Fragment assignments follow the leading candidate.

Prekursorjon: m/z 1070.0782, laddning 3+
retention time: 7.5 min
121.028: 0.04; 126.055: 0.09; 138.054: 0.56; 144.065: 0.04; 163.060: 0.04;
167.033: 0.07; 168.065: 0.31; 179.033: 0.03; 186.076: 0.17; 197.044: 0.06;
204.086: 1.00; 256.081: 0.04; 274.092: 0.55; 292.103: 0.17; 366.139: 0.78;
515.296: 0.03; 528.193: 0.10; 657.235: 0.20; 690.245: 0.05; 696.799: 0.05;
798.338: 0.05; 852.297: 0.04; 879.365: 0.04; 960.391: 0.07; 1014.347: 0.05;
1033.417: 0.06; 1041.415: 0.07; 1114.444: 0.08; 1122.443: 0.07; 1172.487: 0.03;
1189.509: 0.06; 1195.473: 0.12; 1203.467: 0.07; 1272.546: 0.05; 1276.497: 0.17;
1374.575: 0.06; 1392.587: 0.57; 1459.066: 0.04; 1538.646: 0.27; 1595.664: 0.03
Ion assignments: no ion series assigned
Assignment: no peptide assigned

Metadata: The sample is from Homo sapiens. The sample: run type: pooled QC. Cleaved with trypsin. Fragmentation: HCD; instrument: Orbitrap Fusion Lumos.